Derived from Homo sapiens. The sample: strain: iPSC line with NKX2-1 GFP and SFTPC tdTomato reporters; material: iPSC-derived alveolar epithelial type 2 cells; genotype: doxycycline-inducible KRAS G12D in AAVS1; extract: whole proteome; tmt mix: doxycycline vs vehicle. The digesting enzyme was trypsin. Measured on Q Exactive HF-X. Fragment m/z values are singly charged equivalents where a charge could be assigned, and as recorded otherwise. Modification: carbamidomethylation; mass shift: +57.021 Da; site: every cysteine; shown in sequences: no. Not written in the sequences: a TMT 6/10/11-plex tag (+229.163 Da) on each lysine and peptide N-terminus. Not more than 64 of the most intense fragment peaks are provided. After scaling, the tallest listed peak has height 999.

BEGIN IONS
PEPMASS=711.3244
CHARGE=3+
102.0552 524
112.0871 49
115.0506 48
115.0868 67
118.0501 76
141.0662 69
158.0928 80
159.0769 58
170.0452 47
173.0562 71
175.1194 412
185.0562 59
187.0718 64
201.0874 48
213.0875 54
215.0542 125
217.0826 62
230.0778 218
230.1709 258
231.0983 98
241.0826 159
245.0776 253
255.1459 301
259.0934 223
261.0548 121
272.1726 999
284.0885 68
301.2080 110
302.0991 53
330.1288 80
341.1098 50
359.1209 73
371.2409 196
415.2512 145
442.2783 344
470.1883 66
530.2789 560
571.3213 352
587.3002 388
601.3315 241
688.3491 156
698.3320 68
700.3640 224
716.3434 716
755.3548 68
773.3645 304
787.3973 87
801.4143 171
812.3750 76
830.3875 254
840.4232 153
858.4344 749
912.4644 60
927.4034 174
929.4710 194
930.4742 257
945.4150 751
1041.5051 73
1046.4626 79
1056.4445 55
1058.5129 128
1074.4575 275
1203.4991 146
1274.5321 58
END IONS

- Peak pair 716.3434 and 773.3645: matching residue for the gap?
  Here the gap is 57.0211, a match for glycine (G) with its residue mass of 57.0215.

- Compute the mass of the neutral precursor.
  2130.951 Da, calculated as (m/z − 1.00728) × 3.

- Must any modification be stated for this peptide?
  No modification to report.

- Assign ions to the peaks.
  175.12,y_1
272.17,y_2
371.24,y_3
442.28,y_4
571.32,y_5
700.36,y_6
801.41,y_7
858.43,y_8
929.47,y_9
1058.51,y_10
301.21,b_1
415.25,b_2
530.28,b_3
587.30,b_4
716.34,b_5
773.36,b_6
830.39,b_7
945.42,b_8
1074.46,b_9
1203.50,b_10
1274.53,b_11
158.09,y_1-NH3
255.15,y_2-NH3
840.42,y_8-H2O
698.33,b_5-H2O
755.35,b_6-H2O
812.38,b_7-H2O
927.40,b_8-H2O
1056.44,b_9-H2O
688.35,a_5
1046.46,a_9
115.05,GG internal
141.07,GT-H2O internal
159.08,GT internal
173.06,DG internal
187.07,GE internal
201.09,EA internal
213.09,TE-H2O internal
217.08,DE-CO internal
230.08,ND internal
231.10,TE internal
241.08,EE-H2O internal
245.08,DE internal
259.09,EE internal
284.09,DGE-H2O internal
302.10,DGE internal
330.13,EEA internal
359.12,DGEG internal
102.06,Imm-E
112.09,Imm-R-NH3
230.17,tag ion

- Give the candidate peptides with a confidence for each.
  1. ANDGEGGDEEAGTEEAVPR, probability 99%

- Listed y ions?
  y1, y2, y3, y4, y5, y6, y7, y8, y9 and y10.

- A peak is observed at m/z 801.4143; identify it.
  That's y_7 at m/z 801.4143, in other words the last 7 residues (TEEAVPR), charge 1+.

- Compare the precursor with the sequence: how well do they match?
  Error in ppm: +0.4 (calculated m/z 711.3241).